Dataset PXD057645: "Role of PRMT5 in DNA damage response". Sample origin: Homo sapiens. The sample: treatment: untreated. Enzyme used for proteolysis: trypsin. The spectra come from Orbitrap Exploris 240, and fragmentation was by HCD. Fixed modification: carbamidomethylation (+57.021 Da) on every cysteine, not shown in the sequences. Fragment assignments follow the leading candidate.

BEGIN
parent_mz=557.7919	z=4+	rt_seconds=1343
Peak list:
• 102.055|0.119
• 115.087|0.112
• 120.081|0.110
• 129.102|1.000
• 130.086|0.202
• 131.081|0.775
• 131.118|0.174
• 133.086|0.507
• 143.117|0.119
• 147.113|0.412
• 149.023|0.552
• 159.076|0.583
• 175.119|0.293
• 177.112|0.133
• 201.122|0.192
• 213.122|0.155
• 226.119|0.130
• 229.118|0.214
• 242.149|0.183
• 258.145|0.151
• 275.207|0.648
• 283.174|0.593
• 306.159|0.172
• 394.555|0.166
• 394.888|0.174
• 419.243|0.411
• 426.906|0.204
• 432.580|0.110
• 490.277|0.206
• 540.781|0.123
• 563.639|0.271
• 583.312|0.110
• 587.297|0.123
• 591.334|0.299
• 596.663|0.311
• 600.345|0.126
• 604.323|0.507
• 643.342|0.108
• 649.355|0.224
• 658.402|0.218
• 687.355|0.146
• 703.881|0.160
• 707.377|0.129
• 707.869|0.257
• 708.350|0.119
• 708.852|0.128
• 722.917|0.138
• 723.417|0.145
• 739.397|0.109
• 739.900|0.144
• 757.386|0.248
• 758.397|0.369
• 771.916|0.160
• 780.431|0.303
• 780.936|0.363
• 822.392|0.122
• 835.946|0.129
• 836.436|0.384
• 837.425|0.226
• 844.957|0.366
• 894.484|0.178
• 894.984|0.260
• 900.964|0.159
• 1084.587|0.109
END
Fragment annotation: 175.119 y1 +R, 306.159 y2 +M, 419.243 y3 +L, 490.277 y4 +A, 604.323 y5 +N, 822.392 y7 +AM[+15.9949], 242.149 b2 +IQ, 1084.587 b9, 591.334 b10++ +P, 394.555 b10+++, 426.906 b11+++ +P, 703.881 b12++ +Q, 739.397 b13++ +A, 587.297 y5-NH3, 687.355 y6-CH4SO, 758.397 y7-CH4SO, 177.112 b3-NH3++, 102.055 E immonium, 394.888 b10+++ M+1, 739.900 b13++ M+1
Best match: IQKKEEKAEPPQAM[+15.9949]NALMR (confidence 0.99)
Modified residues: oxidation on M14
Theoretical neutral mass: 2227.1453 Da
Error: -3.1 ppm
Backbone bonds with an ion: 11 of 18
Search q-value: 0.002
Source protein: Interleukin enhancer-binding factor 3 (ILF3, Q12906)
Location: 390-408
Taxon: Homo sapiens
Observed mass: 2227.138 Da
Order not fixed by the main ion series: I1-Q2, K3-E9